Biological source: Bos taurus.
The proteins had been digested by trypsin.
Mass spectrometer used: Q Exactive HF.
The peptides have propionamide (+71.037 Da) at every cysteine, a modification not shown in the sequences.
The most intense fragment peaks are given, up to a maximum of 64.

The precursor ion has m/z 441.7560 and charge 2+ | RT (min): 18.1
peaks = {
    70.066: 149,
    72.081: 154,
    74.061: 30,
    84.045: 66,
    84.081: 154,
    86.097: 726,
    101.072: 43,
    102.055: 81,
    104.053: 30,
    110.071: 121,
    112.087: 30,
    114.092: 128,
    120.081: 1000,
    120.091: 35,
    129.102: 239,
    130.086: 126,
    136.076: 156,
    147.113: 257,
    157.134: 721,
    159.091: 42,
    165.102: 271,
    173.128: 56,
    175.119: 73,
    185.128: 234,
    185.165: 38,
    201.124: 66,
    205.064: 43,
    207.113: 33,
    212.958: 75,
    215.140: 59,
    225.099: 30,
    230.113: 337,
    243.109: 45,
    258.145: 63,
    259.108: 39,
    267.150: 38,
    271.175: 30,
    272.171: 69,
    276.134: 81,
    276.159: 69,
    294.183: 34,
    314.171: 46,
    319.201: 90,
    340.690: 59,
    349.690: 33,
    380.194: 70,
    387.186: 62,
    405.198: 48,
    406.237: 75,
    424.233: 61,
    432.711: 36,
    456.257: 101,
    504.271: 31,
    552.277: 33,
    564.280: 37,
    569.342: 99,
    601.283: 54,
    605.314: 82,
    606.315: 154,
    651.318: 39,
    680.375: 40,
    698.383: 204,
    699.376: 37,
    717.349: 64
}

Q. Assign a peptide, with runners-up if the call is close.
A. ALEIHTAK
Assignment confidence: 99%

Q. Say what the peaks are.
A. 86.097 is imm(L/I) | 157.134 is a2 | 147.113 is y1 | 129.102 is y1-18 | 185.128 is b2 | 698.383 is y6 | 84.081 is imm(K-17) | 130.086 is y1-17 | 110.071 is imm(H) | 456.257 is y4 | 569.342 is y5 | 319.201 is y3 | 102.055 is imm(E) | 406.237 is y7(2+) | 380.194 is int EIH | 84.045 is imm(E-18) | 201.124 is y2-17 | 340.690 is y6-18(2+) | 314.171 is b3 | 680.375 is y6-18 | 74.061 is imm(T)

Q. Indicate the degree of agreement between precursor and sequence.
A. The error is +0.4 ppm relative to the theoretical m/z of 441.7558.